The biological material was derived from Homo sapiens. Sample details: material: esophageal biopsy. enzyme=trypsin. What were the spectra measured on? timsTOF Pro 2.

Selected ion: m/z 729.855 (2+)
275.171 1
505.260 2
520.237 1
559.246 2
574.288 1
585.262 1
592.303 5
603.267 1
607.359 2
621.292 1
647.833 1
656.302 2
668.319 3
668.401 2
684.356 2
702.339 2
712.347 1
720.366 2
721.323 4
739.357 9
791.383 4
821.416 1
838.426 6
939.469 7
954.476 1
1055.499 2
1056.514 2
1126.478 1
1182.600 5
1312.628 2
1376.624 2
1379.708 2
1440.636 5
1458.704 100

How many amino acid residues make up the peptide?
It has 12 residues.

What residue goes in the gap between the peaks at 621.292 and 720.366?
Observed difference: 99.074. Matching residue: valine (V). Residue mass: 99.068.

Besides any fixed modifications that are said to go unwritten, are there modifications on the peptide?
No.

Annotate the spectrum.
m/z 275.171: y2
m/z 505.260: y4
m/z 520.237: b4
m/z 603.267: b5-H2O
m/z 621.292: b5
m/z 668.319: y5
m/z 702.339: b6-H2O
m/z 720.366: b6
m/z 739.357: y6
m/z 791.383: b7
m/z 821.416: y7-NH3
m/z 838.426: y7
m/z 939.469: y8
m/z 1055.499: b9
m/z 1182.600: y10
m/z 1312.628: b11
m/z 1458.704: precursor

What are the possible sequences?
FEDKTVAYTEQK (confidence 99%)

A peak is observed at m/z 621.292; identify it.
m/z 621.292 corresponds to b5, i.e. the first 5 residues (FEDKT), charge 1+.